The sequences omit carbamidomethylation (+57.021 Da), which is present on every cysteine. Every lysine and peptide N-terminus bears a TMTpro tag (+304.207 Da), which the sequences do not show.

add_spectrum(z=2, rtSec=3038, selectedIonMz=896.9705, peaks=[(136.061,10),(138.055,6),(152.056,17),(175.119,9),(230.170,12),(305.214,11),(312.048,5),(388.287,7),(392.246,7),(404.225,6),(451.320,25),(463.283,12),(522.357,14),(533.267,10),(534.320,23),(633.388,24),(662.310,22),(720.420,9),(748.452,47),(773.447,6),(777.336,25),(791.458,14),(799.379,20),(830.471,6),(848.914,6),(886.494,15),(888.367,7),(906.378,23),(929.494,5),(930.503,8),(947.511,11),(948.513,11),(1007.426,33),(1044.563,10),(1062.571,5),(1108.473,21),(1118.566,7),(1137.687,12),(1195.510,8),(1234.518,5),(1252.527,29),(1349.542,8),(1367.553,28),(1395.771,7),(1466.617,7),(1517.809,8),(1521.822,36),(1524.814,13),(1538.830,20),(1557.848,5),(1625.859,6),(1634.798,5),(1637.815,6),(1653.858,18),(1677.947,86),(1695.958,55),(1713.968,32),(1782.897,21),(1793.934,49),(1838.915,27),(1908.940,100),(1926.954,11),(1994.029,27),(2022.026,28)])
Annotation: y1 +K at 451.320 | y2 +A at 522.357 | y4 +PE at 748.452 | b1 +S at 392.246 | b2 +A at 463.283 | b3 +A at 534.320 | b4 +V at 633.388 | b5 +S at 720.420 | b6 +A at 791.458 | y8-H3PO4 at 1062.571 | b6-H2O at 773.447 | b8-H3PO4 at 947.511 | b9-H3PO4 at 1044.563 | whole tag at 305.214 | b8-H3PO4 isotope at 948.513
Best hit: SAAVSASS(+79.97)PEAK, probable; or SAAVSAS(+79.97)SPEAK, unlikely
These differ only in where the modification sits.
Monoisotopic mass: 1791.9265 Da
Share of listed intensity explained: 20%
Cleavages seen: 9 of 11
Protein: DNA mismatch repair protein Msh6 (Msh6, P54276)
Protein positions: 56-67
Species: Mus musculus
Order not shown by the fragments: S7-S8, P9-E10

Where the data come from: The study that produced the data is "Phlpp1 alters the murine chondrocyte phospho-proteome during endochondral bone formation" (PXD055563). Taxon: Mus musculus. Conditions of this sample: material: chondrocytes; extract: phosphopeptide enriched (Fe-NTA); fraction: 07. Digestion was done with trypsin. Note that the instrument was Orbitrap Fusion Lumos.